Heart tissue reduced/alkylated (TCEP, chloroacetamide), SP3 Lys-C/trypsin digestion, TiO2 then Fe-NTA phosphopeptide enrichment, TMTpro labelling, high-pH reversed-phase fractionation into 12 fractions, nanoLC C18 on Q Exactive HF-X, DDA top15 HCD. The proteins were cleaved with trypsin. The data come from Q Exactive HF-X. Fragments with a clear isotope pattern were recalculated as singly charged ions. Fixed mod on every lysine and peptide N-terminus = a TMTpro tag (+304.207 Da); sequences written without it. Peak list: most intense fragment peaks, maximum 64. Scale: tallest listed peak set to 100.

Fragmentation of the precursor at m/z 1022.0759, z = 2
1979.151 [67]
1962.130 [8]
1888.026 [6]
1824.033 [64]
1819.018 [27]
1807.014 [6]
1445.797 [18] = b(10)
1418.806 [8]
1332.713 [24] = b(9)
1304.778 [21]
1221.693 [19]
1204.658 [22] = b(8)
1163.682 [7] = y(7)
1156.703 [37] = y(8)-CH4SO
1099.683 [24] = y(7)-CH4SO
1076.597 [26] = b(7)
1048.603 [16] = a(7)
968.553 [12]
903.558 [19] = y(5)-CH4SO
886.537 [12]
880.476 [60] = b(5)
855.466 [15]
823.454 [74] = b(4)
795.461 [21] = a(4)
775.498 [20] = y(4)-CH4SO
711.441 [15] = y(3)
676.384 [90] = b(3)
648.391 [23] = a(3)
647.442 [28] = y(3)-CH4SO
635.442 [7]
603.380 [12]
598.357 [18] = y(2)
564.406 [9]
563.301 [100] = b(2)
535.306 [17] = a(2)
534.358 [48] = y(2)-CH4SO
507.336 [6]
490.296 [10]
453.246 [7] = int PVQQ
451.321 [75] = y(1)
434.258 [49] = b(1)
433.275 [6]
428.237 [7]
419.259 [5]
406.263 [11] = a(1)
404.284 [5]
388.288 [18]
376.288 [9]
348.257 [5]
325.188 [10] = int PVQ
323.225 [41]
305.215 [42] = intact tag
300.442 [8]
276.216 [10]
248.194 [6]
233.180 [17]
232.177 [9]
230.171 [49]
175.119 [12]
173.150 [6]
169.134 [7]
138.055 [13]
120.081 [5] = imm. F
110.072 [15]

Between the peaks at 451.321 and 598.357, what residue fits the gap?
The gap equals 147.036 and corresponds to methionine (M) with oxidation, which has a residue mass of 147.035.

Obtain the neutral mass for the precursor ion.
Applying (m/z − 1.00728) × 2 yields 2042.137 Da.

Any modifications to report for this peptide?
Yes (oxidation on M11).

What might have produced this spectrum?
EEIFGPVQQIM(+15.99)K (firm, 99%)

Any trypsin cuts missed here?
Zero.